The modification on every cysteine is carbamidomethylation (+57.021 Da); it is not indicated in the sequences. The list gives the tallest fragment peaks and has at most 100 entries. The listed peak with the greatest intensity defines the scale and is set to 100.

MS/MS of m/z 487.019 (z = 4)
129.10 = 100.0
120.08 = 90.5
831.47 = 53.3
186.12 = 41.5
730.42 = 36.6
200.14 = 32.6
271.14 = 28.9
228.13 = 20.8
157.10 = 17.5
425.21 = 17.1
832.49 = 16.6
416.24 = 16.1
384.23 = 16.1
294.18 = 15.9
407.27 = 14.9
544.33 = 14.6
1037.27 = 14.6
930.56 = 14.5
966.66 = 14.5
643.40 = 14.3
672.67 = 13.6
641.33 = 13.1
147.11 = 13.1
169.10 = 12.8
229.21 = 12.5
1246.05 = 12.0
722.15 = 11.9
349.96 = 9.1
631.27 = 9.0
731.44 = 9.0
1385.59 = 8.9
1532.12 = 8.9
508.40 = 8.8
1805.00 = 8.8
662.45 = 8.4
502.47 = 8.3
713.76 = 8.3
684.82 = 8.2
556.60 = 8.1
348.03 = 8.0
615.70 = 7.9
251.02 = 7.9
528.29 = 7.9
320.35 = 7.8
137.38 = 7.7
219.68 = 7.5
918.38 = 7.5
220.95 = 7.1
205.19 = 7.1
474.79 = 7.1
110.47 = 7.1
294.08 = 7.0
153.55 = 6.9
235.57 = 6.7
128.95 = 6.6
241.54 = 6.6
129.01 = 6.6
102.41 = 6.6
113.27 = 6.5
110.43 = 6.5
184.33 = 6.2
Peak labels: 120.08 imm. F, 129.10 a2, 147.11 y1, 157.10 b2, 200.14 int(NL-CO), 228.13 int(NL), 271.14 b3, 294.18 y2, 384.23 b4, 407.27 y3, 416.24 y7++, 425.21 int(TSVH), 544.33 y4, 641.33 b6, 643.40 y5, 730.42 y6, 831.47 y7, 930.56 y8
Possible sequences:
1) GVNLQEFLNVTSVHLFK, probability 99%
Mods: none | Calculated monoisotopic mass: 1944.0469 Da | Bonds covered: 12 of 16 | Protein: Coagulation factor XIII A chain (F13A1, P00488) | Protein positions: 39-55 | Species: Homo sapiens | Neutral mass: 1944.047 Da | Order not fixed by the main ion series: G1-V2, Q5-E6, F7-N9

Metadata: The sample material stems from Homo sapiens. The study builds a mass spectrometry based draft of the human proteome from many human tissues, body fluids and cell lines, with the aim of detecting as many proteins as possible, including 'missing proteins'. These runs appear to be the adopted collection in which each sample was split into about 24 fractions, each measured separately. The proteins underwent trypsin digestion. Fragmentation was done with HCD.